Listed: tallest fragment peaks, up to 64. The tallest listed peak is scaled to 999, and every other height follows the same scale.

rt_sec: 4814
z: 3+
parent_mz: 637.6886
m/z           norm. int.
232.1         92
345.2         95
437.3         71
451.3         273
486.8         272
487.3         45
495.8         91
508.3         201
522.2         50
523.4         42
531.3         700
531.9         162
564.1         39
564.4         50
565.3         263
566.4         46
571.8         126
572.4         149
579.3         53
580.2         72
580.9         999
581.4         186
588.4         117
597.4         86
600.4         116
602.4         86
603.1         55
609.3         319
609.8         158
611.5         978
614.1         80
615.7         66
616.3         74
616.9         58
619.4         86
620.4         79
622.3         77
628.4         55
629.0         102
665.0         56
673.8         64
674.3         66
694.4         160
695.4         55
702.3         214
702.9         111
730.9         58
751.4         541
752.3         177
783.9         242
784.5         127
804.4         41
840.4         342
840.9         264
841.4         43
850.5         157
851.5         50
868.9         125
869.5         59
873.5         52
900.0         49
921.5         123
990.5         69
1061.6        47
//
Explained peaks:
  232.1 y2
  345.2 y3
  495.8 b7^2+
  508.3 y4
  531.3 b8^2+
  564.4 a3
  565.3 y5
  566.4 y5 iso1
  571.8 b9-H2O^2+
  580.9 b9^2+
  600.4 b10-H2O^2+
  609.3 b10^2+
  665.0 b11-H2O^2+
  673.8 b11^2+
  694.4 y6
  695.4 y6 iso1
  702.3 b12^2+
  751.4 y7
  752.3 y7 iso1
  783.9 b13^2+
  804.4 b5
  840.4 b14^2+
  850.5 y8
  851.5 y8 iso1
  868.9 b15^2+
  873.5 b6-H2O
  921.5 y9
  990.5 b7
  1061.6 b8
Sequence: [TMTpro]-TGEVLSVAVGEGYLGR [0.99]
Matched intensity: 56% | Order not shown by the fragments: T1-L5, S6-V7

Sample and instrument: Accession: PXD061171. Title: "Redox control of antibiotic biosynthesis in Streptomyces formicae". Sample origin: Streptomyces formicae. Conditions of this sample: material: whole-cell biomass; medium: SFM agar; time: 5 days growth. Protease used: trypsin. Instrument and fragmentation method: Orbitrap Eclipse, CID. MS2 resolution: low (0.5 m/z tolerance).